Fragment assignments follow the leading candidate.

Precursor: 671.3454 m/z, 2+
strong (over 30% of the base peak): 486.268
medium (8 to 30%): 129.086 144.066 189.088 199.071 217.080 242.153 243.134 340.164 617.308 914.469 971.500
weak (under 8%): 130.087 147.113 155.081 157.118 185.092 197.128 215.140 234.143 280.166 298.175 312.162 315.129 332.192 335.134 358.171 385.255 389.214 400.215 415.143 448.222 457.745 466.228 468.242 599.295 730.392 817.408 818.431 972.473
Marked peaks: 147.113 y1+, 332.192 y3+, 389.214 y4+, 486.268 y5+, 617.308 y6+, 730.392 y7+, 914.469 y9+, 457.745 y9++, 971.500 y10+, 242.153 b3+, 130.087 y1-NH3+, 400.215 y8-H2O++, 155.081 int GP, 185.092 int PS, 215.140 int LE-CO, 243.134 int LE, 280.166 int PSI-H2O, 298.175 int PSI, 340.164 int PGGQ
Peptide call: GALEGPSIMPGGQK (confident, 99%)
Precursor mass error: +0.3 ppm | Cleavages seen: 9 of 13 | Protein match: 6-phosphogluconate dehydrogenase, decarboxylating (gnd, A0A0H2ZLA5) | Protein positions: 133-146 | Stretches of unproven order: G1-L3, P6-S7, G12-Q13

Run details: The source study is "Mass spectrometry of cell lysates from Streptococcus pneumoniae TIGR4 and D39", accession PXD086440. Species in the dataset: Streptococcus pneumoniae TIGR4 and Streptococcus pneumoniae D39. Digestion of the proteins employed trypsin. The mass spectrometer was Q Exactive HF.